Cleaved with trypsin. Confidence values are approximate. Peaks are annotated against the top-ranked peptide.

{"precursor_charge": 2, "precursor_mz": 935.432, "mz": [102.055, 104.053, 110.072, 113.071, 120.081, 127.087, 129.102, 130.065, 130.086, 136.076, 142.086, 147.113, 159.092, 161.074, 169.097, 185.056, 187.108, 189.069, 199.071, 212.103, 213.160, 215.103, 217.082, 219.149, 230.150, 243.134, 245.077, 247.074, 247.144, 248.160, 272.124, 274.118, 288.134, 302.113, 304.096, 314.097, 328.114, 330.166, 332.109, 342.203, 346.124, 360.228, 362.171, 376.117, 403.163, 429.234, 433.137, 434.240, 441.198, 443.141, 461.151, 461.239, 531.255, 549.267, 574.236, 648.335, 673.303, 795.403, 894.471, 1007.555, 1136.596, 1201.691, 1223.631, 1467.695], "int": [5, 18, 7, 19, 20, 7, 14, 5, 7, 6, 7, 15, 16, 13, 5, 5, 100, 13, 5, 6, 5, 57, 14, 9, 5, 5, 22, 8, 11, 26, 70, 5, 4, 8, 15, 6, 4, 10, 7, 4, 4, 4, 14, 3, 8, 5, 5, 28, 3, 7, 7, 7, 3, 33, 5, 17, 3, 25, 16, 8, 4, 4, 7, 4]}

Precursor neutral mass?
1868.849 Da, found by subtracting 1.00728 from the m/z and multiplying the difference by 2.

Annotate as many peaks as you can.
102.055 (E immonium); 104.053 (M immonium); 120.081 (F immonium); 129.102 (y1-18); 130.086 (y1-17); 147.113 (y1); 159.092 (W immonium); 161.074 (GM-28 internal); 187.108 (a2); 189.069 (GM internal); 199.071 (ES-18 internal); 213.160 (IV internal); 215.103 (b2); 217.082 (ES internal); 219.149 (VF-28 internal); 230.150 (y2-18); 243.134 (EI internal); 245.077 (DE internal); 247.074 (MD internal); 247.144 (VF internal); 248.160 (y2); 272.124 (b3); 274.118 (DW-28 internal); 288.134 (WT internal); 302.113 (DW internal); 304.096 (GMD internal); 314.097 (DES-18 internal); 328.114 (ESE-18 internal); 330.166 (SEI internal); 332.109 (DES internal); 342.203 (EIV internal); 346.124 (ESE internal); 360.228 (IVF internal); 362.171 (FVD internal); 376.117 (MDE internal); 403.163 (b4); 429.234 (SEIV internal); 433.137 (GMDE internal); 434.240 (y3); 461.151 (DESE internal); 461.239 (VFVD internal); 531.255 (y4-18); 549.267 (y4); 648.335 (y5); 795.403 (y6); 894.471 (y7); 1007.555 (y8); 1136.596 (y9); 1223.631 (y10); 1467.695 (y12)

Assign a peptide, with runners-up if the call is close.
DVGMDESEIVFVDWTK
ID confidence: near certain, 99%
Runners-up: none